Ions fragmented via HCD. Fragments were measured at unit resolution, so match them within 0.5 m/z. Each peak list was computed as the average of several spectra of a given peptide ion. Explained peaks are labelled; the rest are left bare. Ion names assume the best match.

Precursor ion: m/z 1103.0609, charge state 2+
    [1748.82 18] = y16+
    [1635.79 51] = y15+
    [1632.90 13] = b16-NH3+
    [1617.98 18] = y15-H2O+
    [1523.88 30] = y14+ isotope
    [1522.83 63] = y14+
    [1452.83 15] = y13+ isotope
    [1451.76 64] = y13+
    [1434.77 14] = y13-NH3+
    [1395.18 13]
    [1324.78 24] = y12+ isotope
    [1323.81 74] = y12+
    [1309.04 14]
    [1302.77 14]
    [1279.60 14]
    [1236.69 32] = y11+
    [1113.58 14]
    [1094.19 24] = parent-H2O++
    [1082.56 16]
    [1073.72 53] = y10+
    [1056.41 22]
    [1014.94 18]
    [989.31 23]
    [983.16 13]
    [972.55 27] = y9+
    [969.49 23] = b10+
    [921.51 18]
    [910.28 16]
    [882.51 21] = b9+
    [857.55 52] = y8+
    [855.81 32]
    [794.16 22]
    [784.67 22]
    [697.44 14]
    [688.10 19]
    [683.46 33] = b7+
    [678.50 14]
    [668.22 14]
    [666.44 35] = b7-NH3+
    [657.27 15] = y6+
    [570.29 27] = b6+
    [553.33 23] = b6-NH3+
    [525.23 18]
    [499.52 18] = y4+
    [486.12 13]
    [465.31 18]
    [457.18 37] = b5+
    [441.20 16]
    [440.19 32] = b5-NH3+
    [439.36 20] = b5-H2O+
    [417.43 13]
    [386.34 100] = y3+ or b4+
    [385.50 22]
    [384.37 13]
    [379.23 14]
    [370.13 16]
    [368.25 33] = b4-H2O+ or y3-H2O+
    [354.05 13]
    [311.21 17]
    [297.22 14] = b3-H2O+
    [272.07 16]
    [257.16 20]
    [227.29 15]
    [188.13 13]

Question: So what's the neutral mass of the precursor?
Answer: 2204.107 Da, which is the difference m/z − 1.00728 multiplied by 2.

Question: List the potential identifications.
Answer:
#1 EANAALIAQSYTDSLTGLPNR [high, 99%]

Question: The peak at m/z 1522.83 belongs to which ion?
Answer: m/z 1522.83, ion y14+, the last 14 residues (AQSYTDSLTGLPNR), charge 1+.

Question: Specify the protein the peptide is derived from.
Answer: Diguanylate cyclase DgcP (dgcP, P76245), residues 165 to 185.